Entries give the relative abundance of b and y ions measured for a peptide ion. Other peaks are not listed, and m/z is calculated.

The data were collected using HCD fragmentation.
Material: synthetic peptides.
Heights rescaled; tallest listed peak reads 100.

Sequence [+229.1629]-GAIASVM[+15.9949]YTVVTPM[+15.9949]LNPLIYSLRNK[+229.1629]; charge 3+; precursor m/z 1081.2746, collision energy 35
358.229 = 25 (b2)
376.276 = 57 (y1)
471.313 = 46 (b3)
490.319 = 7 (y2)
542.350 = 54 (b4)
629.382 = 61 (b5)
646.420 = 7 (y3)
666.914 = 43 (y9 2+)
723.935 = 14 (y10 2+)
728.450 = 100 (b6)
780.477 = 11 (y11 2+)
846.536 = 18 (y5)
875.486 = 64 (b7)
902.521 = 57 (y13 2+)
953.045 = 11 (y14 2+)
1002.579 = 14 (y15 2+)
1009.599 = 39 (y6)
1052.114 = 14 (y16 2+)
1122.683 = 25 (y7)
1139.597 = 32 (b9)
1238.665 = 29 (b10)
1332.820 = 100 (y9)
1337.734 = 25 (b11)
1438.781 = 21 (b12)
1446.863 = 32 (y10)
1804.035 = 18 (y13)

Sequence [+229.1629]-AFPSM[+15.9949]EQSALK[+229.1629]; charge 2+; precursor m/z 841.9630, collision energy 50
301.207 = 100 (b1)
376.276 = 54 (y1)
448.276 = 53 (b2)
489.360 = 23 (y2)
545.328 = 3 (b3)
560.397 = 17 (y3)
632.361 = 9 (b4)
647.429 = 13 (y4)
775.488 = 4 (y5)
904.530 = 3 (y6)

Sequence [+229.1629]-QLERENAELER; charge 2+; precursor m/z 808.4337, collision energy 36
175.119 = 100 (y1)
304.162 = 7 (y2)
358.229 = 26 (b1)
417.246 = 36 (y3)
443.253 = 2 (b5 2+)
471.313 = 11 (b2)
500.275 = 3 (b6 2+)
508.760 = 11 (y8 2+)
535.793 = 2 (b7 2+)
546.288 = 4 (y4)
573.281 = 2 (y9 2+)
617.325 = 6 (y5)
629.823 = 4 (y10 2+)
656.857 = 10 (b9 2+)
721.378 = 32 (b10 2+)
731.368 = 27 (y6)
756.457 = 6 (b4)
860.411 = 13 (y7)
885.499 = 7 (b5)
1016.512 = 8 (y8)
1070.579 = 4 (b7)
1145.555 = 2 (y9)
1199.622 = 27 (b8)
1258.639 = 2 (y10)
1312.706 = 4 (b9)
1441.748 = 39 (b10)

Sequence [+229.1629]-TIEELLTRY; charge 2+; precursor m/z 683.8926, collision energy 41
182.081 = 4 (y1)
331.218 = 20 (b1)
338.182 = 6 (y2)
439.230 = 5 (y3)
444.302 = 14 (b2)
552.314 = 5 (y4)
573.345 = 33 (b3)
593.356 = 9 (b8 2+)
665.398 = 19 (y5)
702.387 = 100 (b4)
794.441 = 17 (y6)
815.471 = 63 (b5)
923.483 = 14 (y7)
928.555 = 20 (b6)
1029.603 = 10 (b7)
1036.567 = 18 (y8)

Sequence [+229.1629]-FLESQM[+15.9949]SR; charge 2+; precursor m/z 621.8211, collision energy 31
175.119 = 60 (y1)
262.151 = 20 (y2)
377.239 = 60 (b1)
490.323 = 40 (b2)
619.365 = 100 (b3)
624.277 = 20 (y5)
706.397 = 20 (b4)
834.456 = 60 (b5)
866.404 = 20 (y7)

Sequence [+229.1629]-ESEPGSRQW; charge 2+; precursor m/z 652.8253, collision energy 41
205.097 = 6 (y1)
333.156 = 7 (y2)
446.245 = 53 (b2)
486.751 = 33 (b7 2+)
550.780 = 9 (b8 2+)
575.287 = 92 (b3)
576.289 = 16 (y4)
672.340 = 8 (b4)
729.362 = 24 (b5)
730.363 = 100 (y6)
816.394 = 26 (b6)
859.406 = 26 (y7)

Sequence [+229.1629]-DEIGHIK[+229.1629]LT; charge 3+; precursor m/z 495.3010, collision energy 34
233.150 = 1 (y2)
295.707 = 1 (y3 2+)
345.197 = 6 (b1)
391.206 = 100 (b5 2+)
420.779 = 9 (y5 2+)
447.748 = 12 (b6 2+)
449.290 = 1 (y6 2+)
474.240 = 17 (b2)
587.324 = 7 (b3)
590.407 = 27 (y3)
626.377 = 1 (b7 2+)
644.345 = 44 (b4)
703.492 = 12 (y4)
781.404 = 9 (b5)

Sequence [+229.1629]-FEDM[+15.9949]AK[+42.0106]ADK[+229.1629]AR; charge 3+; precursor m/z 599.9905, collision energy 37
175.119 = 38 (y1)
246.156 = 6 (y2)
302.211 = 100 (y3 2+)
359.724 = 7 (y4 2+)
377.239 = 15 (b1)
395.243 = 8 (y5 2+)
480.295 = 9 (y6 2+)
506.281 = 19 (b2)
515.814 = 27 (y7 2+)
589.332 = 11 (y8 2+)
603.414 = 13 (y3)
621.308 = 74 (b3)
646.845 = 3 (y9 2+)
718.441 = 6 (y4)
768.344 = 5 (b4)
776.908 = 1 (b9 2+)
812.426 = 5 (b10 2+)
839.381 = 3 (b5)
959.584 = 6 (y6)
1030.621 = 3 (y7)
1195.550 = 2 (b8)
1421.726 = 2 (y10)